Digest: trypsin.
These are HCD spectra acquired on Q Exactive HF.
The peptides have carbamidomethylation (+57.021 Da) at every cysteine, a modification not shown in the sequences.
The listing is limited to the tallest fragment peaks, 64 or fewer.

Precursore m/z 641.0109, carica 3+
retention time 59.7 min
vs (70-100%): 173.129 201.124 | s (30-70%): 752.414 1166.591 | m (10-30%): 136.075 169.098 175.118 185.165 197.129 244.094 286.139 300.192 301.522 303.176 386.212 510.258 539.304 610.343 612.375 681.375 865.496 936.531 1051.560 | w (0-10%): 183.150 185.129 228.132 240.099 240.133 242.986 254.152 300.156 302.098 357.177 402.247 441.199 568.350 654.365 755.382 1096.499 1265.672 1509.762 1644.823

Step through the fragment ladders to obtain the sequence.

The precursor is at m/z 641.0109, its charge is 3+, and its neutral mass is 1920.011 Da.

From a start of water plus a proton (19.018), the y ions read from the C-terminal end:
y1 175.118: +156.100 = R
y? 303.176: +128.058 = a gap, perhaps Q, or A + G
y? 402.247: +99.071 = V
y? 539.304: +137.057 = H
y? 610.343: +71.039 = A
y? 681.375: +71.032 = A
y? 752.414: +71.039 = A
y? 865.496: +113.082 = L/I
y? 936.531: +71.035 = A
y? 1051.560: +115.029 = D
y? 1166.591: +115.031 = D
y? 1265.672: +99.081 = V
MH+ exceeds the last y ion by 655.35, corresponding to a gap, not read here

The b ladder begins at 1.007 (a proton) and is read from the N-terminus:
b2 201.124: +200.117 = a gap, perhaps L/I + S, or T + V
b3 300.192: +99.068 = V

Joining the ladders at b 300.192 and y 1265.672: 356.16 = a gap, not read here

Putting the steps together: {200.117}V{356.16}VDDALAAAHV{128.058}R. This is not a full sequence. Mass does not tell L from I, so L stands for either.

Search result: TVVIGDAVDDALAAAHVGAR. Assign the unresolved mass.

TV weighs 200.116, for the gap of 200.117.
IGDA weighs 356.170, for the gap of 356.16.
GA weighs 128.059, for the gap of 128.058.
Whole peptide: calculated 1920.006 Da, measured 1920.011.

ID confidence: firm
Peak identities: a2 at 173.129, y1 at 175.118, int AL at 185.129, b2 at 201.124, int VGA at 228.132, int GDA at 244.094, int IGD at 286.139, int DAL at 300.156, b3 at 300.192, int DDA at 302.098, y3 at 303.176, int IGDA at 357.177, y4 at 402.247, y5 at 539.304, y6 at 610.343, y7 at 681.375, y8 at 752.414, y9 at 865.496, y10 at 936.531, y11 at 1051.560, y12 at 1166.591, y13 at 1265.672